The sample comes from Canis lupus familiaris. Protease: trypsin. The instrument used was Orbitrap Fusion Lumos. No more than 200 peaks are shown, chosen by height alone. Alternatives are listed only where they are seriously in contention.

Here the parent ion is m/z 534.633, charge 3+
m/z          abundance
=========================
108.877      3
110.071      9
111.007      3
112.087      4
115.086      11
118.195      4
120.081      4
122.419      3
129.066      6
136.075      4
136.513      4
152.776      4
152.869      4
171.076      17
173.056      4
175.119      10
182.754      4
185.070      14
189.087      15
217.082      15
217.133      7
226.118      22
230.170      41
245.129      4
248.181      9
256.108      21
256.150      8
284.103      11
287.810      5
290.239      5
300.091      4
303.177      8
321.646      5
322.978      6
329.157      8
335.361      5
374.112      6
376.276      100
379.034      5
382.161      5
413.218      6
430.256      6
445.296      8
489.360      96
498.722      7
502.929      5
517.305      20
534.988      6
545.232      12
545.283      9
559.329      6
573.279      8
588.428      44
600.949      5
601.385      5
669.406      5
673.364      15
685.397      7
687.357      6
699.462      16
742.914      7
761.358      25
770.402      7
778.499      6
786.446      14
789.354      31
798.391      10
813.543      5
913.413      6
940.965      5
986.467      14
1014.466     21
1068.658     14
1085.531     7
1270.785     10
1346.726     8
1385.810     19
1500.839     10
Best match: TDDGRPFPQVIK(+229.16)
How sure: almost certain
Matched intensity: 57%; Backbone bonds with an ion: 9 of 11; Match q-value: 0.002; Measured neutral mass: 1600.877 Da; Order not shown by the fragments: G4-R5, P8-Q9
Annotated peaks:
m/z 376.28: y1
m/z 489.36: y2
m/z 588.43: y3
m/z 230.17: whole tag
m/z 789.35: b7
m/z 761.36: a7
m/z 226.12: PQ internal
m/z 1014.47: b9
m/z 1385.81: y10
m/z 699.46: y4-NH3
m/z 189.09: a2
m/z 217.08: b2
m/z 986.47: a9
m/z 545.23: b5
m/z 1270.79: y9
m/z 1500.84: y11
m/z 329.16: DGR internal
m/z 217.13: PF-CO internal
m/z 813.54: y5
m/z 321.65: b6²⁺
m/z 173.06: DG internal
m/z 245.13: PF internal
m/z 112.09: R-NH3 immonium
m/z 120.08: F immonium